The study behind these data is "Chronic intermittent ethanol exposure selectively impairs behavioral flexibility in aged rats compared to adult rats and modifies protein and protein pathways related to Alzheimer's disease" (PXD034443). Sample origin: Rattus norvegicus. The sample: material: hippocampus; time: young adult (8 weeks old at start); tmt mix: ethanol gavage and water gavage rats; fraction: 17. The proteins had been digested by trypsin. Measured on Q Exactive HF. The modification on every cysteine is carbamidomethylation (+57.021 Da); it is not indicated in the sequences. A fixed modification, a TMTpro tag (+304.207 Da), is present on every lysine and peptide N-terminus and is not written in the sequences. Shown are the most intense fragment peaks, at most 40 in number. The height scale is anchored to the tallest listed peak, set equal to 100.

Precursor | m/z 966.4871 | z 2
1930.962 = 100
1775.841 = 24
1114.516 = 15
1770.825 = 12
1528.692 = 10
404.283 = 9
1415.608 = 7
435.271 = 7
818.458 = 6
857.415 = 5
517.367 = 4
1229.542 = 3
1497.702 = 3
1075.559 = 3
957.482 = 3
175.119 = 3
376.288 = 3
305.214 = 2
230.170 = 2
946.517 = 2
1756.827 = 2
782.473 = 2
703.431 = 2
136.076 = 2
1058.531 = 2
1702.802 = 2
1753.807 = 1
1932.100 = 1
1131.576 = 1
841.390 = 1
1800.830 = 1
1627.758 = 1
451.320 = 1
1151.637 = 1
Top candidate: VIGEDGAEGYSDLFR [secure]
PTMs: only the fixed ones | Chemical formula: C79[13C]7H131N19[15N]2O29 | Mass error: -0.0 ppm | Backbone bonds with an ion: 8 of 14 | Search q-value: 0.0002 | Protein match: Kinesin-like protein KIF21B (Kif21b, F1M5N7)
Peak annotations: 1114.516 y10 | 1528.692 y14 | 404.283 b1 | 1415.608 y13 | 435.271 y3 | 818.458 b5 | 857.415 y7 | 517.367 b2 | 1229.542 y11 | 1497.702 b12 | 1075.559 b8 | 957.482 prec-H2O^2 | 175.119 y1 | 376.288 a1 | 305.214 cleaved tag | 946.517 b7 | 703.431 b4 | 136.076 Y immonium